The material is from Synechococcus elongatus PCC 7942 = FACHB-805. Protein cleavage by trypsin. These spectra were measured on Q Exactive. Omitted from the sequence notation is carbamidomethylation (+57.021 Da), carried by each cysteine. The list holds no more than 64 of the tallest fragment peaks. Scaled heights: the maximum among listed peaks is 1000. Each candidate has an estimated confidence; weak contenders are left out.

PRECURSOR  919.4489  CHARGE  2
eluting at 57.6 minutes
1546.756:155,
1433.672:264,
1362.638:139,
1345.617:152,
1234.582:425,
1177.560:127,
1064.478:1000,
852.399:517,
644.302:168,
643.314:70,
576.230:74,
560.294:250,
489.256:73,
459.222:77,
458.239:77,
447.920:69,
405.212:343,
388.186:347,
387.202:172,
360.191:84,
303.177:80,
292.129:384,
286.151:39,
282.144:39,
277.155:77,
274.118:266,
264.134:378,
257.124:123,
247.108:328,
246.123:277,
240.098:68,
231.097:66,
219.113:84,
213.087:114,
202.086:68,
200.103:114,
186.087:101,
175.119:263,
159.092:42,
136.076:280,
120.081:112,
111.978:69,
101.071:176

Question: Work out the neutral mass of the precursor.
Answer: Neutral mass: 1836.883 Da; formula: (m/z − 1.00728) × 2.

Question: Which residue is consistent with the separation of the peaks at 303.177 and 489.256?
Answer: Observed 186.079, residue mass 186.079, matched to tryptophan (W).

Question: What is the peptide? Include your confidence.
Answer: QYLAQGLPDYEAWQR (prob. 0.99)

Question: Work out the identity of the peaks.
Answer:
| m/z | ion |
|---|---|
| 101.071 | a1 |
| 136.076 | Y immonium |
| 159.092 | W immonium |
| 175.119 | y1 |
| 186.087 | internal-QG |
| 200.103 | internal-AQ |
| 213.087 | internal-PD |
| 257.124 | internal-AQG |
| 264.134 | a2 |
| 274.118 | b2-H2O |
| 277.155 | internal-YL |
| 286.151 | y2-NH3 |
| 292.129 | b2 |
| 303.177 | y2 |
| 387.202 | b3-H2O |
| 388.186 | b3-NH3 |
| 405.212 | b3 |
| 458.239 | b4-H2O |
| 459.222 | b4-NH3 |
| 489.256 | y3 |
| 560.294 | y4 |
| 576.230 | internal-PDYEA |
| 643.314 | b6-H2O |
| 644.302 | b6-NH3 |
| 852.399 | y6 |
| 1064.478 | y8 |
| 1177.560 | y9 |
| 1234.582 | y10 |
| 1345.617 | y11-NH3 |
| 1362.638 | y11 |
| 1433.672 | y12 |
| 1546.756 | y13 |

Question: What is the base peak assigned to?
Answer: m/z: 1064.478 | Ion: y8 | Description: the last 8 residues (PDYEAWQR), charge 1+

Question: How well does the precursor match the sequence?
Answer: Calc. m/z 919.4470, error +2.0 ppm.